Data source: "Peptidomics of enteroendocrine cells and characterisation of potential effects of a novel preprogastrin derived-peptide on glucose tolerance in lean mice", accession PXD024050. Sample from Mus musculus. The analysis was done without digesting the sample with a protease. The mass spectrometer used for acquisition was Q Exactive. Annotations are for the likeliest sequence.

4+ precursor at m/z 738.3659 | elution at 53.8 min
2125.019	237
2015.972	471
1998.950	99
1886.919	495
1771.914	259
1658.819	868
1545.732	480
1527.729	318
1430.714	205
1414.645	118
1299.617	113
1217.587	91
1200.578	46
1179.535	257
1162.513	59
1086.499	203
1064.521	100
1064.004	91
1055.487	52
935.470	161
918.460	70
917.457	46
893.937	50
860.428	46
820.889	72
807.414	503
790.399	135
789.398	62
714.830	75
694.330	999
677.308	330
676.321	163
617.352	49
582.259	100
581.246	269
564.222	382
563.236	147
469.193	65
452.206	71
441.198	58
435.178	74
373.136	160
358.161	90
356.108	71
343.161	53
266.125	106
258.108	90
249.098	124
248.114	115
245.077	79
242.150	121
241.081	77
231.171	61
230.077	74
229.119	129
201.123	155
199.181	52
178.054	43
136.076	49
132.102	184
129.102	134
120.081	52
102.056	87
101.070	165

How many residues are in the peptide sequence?
Length: 24 residues.

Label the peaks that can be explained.
132.102 is y1 +I, 231.171 is y2 +V, 617.352 is y5 +KEE, 860.428 is y7 +NE, 1217.587 is y10 +NDK, 1430.714 is y12 +NV, 1545.732 is y13 +D, 1658.819 is y14 +L, 1771.914 is y15 +I, 1886.919 is y16 +D, 2015.972 is y17 +E, 266.125 is b2 +QH, 452.206 is b3 +W, 581.246 is b4 +E, 694.330 is b5 +I, 807.414 is b6 +I, 935.470 is b7 +Q, 1064.521 is b8 +E, 1179.535 is b9 +D, 1200.578 is y10-NH3, 1299.617 is y11-NH3, 1527.729 is y13-H2O, 1998.950 is y17-NH3, 1064.004 is y18-NH3²⁺, 248.114 is b2-H2O, 249.098 is b2-NH3, 435.178 is b3-NH3, 563.236 is b4-H2O, 564.222 is b4-NH3, 676.321 is b5-H2O, 677.308 is b5-NH3, 789.398 is b6-H2O, 790.399 is b6-NH3, 917.457 is b7-H2O, 918.460 is b7-NH3, 1162.513 is b9-NH3, 101.070 is a1, 201.123 is internal DI-CO, 229.119 is internal DI, 230.077 is internal DN, 242.150 is internal IQ, 245.077 is internal ED, 258.108 is internal QE, 343.161 is internal LDN, 358.161 is internal EDI, 373.136 is internal QED, 102.056 is immonium E

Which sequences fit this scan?
QHWEIIQEDILDNVNDKNEKEEVI
Assignment confidence: 99%

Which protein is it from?
Neurotensin/neuromedin N (Nts, Q9D3P9), residues 116 to 139.

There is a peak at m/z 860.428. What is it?
The ion y7 gives the peak at m/z 860.428; it corresponds to the last 7 residues (NEKEEVI), charge 1+.

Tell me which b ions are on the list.
b2, b3, b4, b5, b6, b7, b8 and b9.